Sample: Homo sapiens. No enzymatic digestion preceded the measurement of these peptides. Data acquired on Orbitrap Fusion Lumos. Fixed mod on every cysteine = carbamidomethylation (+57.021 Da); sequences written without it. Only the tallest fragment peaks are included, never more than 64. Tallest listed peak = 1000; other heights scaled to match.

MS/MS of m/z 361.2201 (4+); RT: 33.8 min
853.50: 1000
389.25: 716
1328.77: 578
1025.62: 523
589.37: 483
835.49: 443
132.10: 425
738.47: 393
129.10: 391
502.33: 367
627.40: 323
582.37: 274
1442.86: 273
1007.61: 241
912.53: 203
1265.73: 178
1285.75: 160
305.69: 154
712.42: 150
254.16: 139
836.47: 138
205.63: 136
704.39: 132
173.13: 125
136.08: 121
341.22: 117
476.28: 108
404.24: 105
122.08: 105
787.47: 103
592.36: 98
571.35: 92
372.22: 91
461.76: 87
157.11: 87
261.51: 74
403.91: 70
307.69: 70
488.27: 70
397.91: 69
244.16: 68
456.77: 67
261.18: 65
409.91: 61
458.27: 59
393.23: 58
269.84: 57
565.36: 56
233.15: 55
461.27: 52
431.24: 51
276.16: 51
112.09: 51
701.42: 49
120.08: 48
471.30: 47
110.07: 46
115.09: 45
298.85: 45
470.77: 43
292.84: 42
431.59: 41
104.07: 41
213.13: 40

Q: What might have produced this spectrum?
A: {"RPRLSKDSIRTL": "confident, 99%"}

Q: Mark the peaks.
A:
ion	m/z
y1	132.10
y2	233.15
y3	389.25
y4	502.33
y5	589.37
y6	704.39
y11	1285.75
b2	254.16
b3^2	205.63
b5^2	305.69
b6	738.47
b7	853.50
b8^2	470.77
b10^3	403.91
y3-17	372.22
y5-18	571.35
b3-17	393.23
b5-18	592.36
b7-18	835.49
b7-17	836.47
b8-18^2	461.76
internal SIRT	458.27
internal PRLSK	582.37
R-17 immonium	112.09
b10^3 13C	404.24